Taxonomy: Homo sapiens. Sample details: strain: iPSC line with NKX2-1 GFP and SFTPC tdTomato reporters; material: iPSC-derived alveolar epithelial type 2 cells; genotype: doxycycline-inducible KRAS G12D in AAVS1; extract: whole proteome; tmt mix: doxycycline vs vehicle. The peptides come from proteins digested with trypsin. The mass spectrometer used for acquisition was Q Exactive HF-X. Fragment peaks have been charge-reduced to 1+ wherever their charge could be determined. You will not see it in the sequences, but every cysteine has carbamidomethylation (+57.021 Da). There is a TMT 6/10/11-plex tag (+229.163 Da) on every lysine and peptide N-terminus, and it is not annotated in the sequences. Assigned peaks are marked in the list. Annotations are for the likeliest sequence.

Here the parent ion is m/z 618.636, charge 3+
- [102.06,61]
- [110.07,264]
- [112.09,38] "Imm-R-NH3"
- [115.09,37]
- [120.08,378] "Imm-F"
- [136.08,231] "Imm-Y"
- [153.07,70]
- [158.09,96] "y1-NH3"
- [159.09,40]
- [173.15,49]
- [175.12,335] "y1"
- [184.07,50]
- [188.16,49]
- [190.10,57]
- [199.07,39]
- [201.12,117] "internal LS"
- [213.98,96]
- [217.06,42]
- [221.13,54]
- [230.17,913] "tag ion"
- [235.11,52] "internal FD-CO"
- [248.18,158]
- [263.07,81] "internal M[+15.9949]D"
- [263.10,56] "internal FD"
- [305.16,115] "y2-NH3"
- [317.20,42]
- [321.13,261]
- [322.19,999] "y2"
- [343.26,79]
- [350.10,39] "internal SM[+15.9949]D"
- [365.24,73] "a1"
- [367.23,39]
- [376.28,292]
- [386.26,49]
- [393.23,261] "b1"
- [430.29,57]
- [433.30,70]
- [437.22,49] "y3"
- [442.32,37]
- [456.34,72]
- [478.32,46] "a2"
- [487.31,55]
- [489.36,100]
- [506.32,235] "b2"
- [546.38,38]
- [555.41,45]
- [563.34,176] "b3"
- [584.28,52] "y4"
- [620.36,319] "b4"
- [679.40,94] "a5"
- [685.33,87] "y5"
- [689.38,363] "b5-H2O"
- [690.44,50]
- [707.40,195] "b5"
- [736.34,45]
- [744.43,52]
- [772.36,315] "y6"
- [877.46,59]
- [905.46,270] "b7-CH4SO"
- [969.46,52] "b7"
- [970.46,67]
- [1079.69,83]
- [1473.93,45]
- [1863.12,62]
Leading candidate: YLGGSM[+15.9949]DLSTFDFR 99%
Molecular formula: C80[13C]4H125N18[15N]O26S; Intensity explained: 69%; Bond coverage: 12 of 13; From protein: Methyl-CpG-binding domain protein 3 (MBD3, O95983); Protein positions: 52-65; Organism: Homo sapiens; Precursor neutral mass: 1852.886 Da; Order not shown by the fragments: M6-D7